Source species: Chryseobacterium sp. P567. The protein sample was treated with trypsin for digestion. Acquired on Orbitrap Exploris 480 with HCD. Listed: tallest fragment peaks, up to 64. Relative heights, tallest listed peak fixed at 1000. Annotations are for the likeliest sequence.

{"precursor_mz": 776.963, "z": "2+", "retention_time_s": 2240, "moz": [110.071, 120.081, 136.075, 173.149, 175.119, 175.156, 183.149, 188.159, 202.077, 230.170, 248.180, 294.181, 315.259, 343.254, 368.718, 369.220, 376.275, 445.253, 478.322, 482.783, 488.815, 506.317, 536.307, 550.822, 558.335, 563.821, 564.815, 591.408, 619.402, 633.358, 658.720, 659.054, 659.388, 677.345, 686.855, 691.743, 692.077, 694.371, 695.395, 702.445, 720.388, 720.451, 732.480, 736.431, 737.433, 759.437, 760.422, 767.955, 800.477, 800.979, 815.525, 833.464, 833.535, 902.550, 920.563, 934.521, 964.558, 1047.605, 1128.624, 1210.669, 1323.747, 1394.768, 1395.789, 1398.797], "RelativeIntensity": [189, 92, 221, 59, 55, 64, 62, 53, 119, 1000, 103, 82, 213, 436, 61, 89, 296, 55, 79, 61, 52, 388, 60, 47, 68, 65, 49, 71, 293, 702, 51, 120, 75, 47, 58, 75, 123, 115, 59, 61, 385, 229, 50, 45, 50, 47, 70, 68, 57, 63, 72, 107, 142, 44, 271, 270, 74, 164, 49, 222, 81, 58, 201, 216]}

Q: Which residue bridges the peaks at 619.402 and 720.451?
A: Here the gap is 101.049, a match for threonine (T) with its residue mass of 101.048.

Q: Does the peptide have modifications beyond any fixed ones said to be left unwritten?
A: Yes. Modification entry: a TMT 6/10/11-plex tag on the N-terminus, carbamidomethylation on C8 and a TMT 6/10/11-plex tag on K9.

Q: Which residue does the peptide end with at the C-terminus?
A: Lysine, symbol K.

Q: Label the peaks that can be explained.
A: 376.275 -> y1 +K[TMT6plex] | 536.307 -> y2 +C[Carbamidomethyl] | 633.358 -> y3 +P | 720.388 -> y4 +S | 934.521 -> y6 +TL | 1047.605 -> y7 +L | 1210.669 -> y8 +Y | 343.254 -> b1 +[TMT6plex]-L | 506.317 -> b2 +Y | 619.402 -> b3 +L | 720.451 -> b4 +T | 833.535 -> b5 +L | 920.563 -> b6 +S | 815.525 -> b5-H2O | 902.550 -> b6-H2O | 315.259 -> a1 | 478.322 -> a2 | 591.408 -> a3 | 767.955 -> precursor-H2O²⁺ | 136.075 -> Imm-Y | 230.170 -> whole tag

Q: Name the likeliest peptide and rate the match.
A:
1. [TMT6plex]-LYLTLSPC[Carbamidomethyl]K[TMT6plex] | very strong, 99%